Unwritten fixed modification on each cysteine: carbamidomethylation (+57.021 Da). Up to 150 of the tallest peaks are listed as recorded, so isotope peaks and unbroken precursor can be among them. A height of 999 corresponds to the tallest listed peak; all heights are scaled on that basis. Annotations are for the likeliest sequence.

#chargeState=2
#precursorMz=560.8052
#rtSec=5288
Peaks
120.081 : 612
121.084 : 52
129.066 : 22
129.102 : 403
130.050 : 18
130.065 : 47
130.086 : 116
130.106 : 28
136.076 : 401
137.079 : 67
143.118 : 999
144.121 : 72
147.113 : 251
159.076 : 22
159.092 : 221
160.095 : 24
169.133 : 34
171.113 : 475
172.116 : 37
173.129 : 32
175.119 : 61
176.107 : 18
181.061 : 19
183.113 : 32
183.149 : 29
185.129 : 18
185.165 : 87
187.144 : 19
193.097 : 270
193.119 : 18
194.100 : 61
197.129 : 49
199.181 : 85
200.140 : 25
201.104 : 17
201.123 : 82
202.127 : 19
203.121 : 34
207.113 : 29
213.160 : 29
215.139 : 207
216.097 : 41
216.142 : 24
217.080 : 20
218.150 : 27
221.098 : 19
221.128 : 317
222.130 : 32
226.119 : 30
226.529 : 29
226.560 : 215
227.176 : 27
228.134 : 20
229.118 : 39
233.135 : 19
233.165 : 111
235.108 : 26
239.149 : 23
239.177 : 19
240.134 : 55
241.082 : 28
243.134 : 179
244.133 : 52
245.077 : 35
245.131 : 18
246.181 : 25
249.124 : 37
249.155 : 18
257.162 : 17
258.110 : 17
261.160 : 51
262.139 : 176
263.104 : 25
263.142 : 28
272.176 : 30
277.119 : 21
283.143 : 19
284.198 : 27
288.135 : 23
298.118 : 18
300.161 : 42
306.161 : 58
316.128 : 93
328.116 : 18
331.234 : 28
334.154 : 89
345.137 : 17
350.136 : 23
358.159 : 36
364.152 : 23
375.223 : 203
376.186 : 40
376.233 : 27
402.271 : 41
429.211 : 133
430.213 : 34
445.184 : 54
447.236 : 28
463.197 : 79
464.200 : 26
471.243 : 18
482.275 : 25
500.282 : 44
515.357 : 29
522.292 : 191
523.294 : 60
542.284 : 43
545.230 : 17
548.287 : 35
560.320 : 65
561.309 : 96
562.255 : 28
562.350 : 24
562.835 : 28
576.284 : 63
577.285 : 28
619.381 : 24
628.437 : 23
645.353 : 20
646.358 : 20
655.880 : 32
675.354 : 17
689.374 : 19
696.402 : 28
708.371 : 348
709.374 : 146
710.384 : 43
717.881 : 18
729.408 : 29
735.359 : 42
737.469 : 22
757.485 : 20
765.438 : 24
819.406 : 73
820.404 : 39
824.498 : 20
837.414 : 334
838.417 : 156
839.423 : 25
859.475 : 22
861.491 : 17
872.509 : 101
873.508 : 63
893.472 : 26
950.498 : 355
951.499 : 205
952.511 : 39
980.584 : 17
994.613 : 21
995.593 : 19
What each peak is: y1 = 147.113 | y2 = 262.139 | y3 = 375.223 | y4 = 522.292 | y5 = 708.371 | y6 = 837.414 | y7 = 950.498 | b2 = 171.113 | b3 = 284.198 | b7 = 859.475 | y1-H2O = 129.102 | y1-NH3 = 130.086 | y6-H2O = 819.406 | a2 = 143.118 | int VI-CO = 185.165 | int LD-CO = 201.123 | int VI = 213.160 | int IE-CO = 215.139 | int LD = 229.118 | int FL-CO = 233.165 | int IE = 243.134 | int FL = 261.160 | int EW-CO = 288.135 | int EW-H2O = 298.118 | int WF-CO = 306.161 | int EW = 316.128 | int WF = 334.154 | int FLD = 376.186 | int IEW = 429.211 | int EWF-H2O = 445.184 | int WFL = 447.236 | int EWF = 463.197 | int IEWF = 576.284 | immonium F = 120.081 | immonium W = 159.092 | immonium F 13C = 121.084 | a2 13C = 144.121 | immonium W 13C = 160.095 | b2 13C = 172.116 | int LD-CO 13C = 202.127 | int IE-CO 13C = 216.142 | y2 13C = 263.142 | int IEW 13C = 430.213 | int EWF 13C = 464.200 | y4 13C = 523.294 | int IEWF 13C = 577.285 | y5 13C = 709.374 | y5 13C2 = 710.384 | y6-H2O 13C = 820.404 | y6 13C = 838.417 | y6 13C2 = 839.423 | y7 13C = 951.499 | y7 13C2 = 952.511
Match: AVIEWFLDK - 0.99
Calculated monoisotopic mass: 1119.5964 Da
Explained intensity: 64%
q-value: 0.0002
Neutral mass: 1119.596 Da

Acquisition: The origin of the sample is Fervidobacterium pennivorans DSM 9078. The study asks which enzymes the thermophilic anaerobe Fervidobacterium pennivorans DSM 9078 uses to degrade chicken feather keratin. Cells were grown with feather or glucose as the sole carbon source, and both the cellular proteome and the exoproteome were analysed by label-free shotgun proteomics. Conditions of this sample: strain: DSM 9078; genome: CP003260. Proteins were subjected to digestion with trypsin. Spectrometer: Orbitrap Exploris 480.